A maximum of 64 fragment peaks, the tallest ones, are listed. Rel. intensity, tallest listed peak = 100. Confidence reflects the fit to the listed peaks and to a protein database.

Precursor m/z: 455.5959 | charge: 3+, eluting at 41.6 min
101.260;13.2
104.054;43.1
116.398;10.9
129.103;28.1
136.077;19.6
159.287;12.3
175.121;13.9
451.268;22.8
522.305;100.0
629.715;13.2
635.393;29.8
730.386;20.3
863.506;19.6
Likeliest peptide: MEIKDILAYLR
Conf.: near certain
Other contenders: none close
Modifications: none
Chemical formula: C62H105N15O17S
Monoisotopic mass: 1363.7534 Da
Precursor error: +9.2 ppm
Bond coverage: 5 of 10
Protein's organism: Acididesulfobacillus acetoxydans
Neutral mass: 1363.766 Da
Order not shown by the fragments: M1-K4, D5-I6, Y9-L10
Ions assigned: Imm-M at 104.05, Imm-Y at 136.08, y1 at 175.12, y3 at 451.27, y4 at 522.31, y5 at 635.39, b6 at 730.39, y7 at 863.51

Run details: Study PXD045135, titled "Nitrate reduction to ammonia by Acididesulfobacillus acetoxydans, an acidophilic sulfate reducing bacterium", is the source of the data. The sample derives from Acididesulfobacillus acetoxydans. The sample: strain: DSM 29876; material: cells; medium: anoxic basal medium with glycerol and yeast extract; time: mid-exponential phase; treatment: nitrate as electron acceptor (20 mM nitrate). Proteins were cut into peptides with trypsin. Mass spectrometer: Orbitrap Exploris 480. Fragmentation method: HCD.